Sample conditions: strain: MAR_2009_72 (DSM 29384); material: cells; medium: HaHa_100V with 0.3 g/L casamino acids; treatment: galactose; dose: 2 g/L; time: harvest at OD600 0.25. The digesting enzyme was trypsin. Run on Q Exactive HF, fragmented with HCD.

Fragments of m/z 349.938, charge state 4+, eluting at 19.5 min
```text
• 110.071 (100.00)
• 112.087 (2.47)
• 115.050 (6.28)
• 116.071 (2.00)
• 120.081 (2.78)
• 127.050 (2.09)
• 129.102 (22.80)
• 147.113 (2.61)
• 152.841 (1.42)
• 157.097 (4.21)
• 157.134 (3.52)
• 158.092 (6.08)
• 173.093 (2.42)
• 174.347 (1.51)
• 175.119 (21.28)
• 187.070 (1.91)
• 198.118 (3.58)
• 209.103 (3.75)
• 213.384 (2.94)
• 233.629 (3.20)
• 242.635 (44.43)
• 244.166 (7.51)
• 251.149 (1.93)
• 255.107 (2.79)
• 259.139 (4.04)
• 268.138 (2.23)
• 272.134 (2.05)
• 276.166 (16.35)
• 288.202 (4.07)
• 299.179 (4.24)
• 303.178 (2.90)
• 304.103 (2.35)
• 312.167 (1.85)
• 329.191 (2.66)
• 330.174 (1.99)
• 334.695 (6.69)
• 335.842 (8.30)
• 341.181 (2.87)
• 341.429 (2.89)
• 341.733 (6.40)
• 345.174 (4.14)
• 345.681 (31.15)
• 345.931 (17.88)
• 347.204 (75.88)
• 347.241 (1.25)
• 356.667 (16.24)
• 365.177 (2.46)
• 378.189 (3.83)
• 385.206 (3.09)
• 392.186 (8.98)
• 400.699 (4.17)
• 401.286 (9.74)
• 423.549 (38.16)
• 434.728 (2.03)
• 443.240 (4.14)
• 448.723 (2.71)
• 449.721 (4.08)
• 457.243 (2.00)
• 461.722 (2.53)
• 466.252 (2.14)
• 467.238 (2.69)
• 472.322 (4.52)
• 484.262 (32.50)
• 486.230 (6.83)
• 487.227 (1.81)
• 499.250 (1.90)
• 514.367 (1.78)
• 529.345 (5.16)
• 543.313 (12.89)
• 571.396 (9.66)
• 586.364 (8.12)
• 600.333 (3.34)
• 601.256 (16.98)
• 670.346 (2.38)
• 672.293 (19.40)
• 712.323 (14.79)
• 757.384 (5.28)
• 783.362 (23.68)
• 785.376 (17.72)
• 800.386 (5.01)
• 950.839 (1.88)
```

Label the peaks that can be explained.
y1 +R (175.119); y2 +T (276.166); y3 +A (347.204); y4 +H (484.262); y4++ (242.635); y5++ +L (299.179); y6++ +A (334.695); y8++ +DD (449.721); y10+++ +RV (385.206); y11+++ +D (423.549); b6++ (365.177); b7 +A (800.386); b7++ (400.699); b8++ +L (457.243); y1-NH3 (158.092); y2-NH3 (259.139); y3-H2O (329.191); y3-NH3 (330.174); y4-H2O (466.252); y4-NH3 (467.238); y4-H2O++ (233.629); b6-NH3 (712.323); b6-NH3++ (356.667); b7-NH3 (783.362); b7-NH3++ (392.186); b8-NH3++ (448.723); prec-NH3++++ (345.681); int. AT (173.093); int. DA (187.070); int. HA (209.103); int. LH (251.149); int. DR (272.134); int. DRVD (486.230); imm H (110.071); imm R-NH3 (112.087); prec-NH3++++ M+1 (345.931)

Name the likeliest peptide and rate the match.
KDRVDDALHATR (0.99)

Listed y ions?
y1, y2, y3, y4, y5, y6, y8, y10 and y11.

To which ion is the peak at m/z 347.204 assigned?
The m/z 347.204 peak is y3, meaning the last 3 residues (ATR), charge 1+.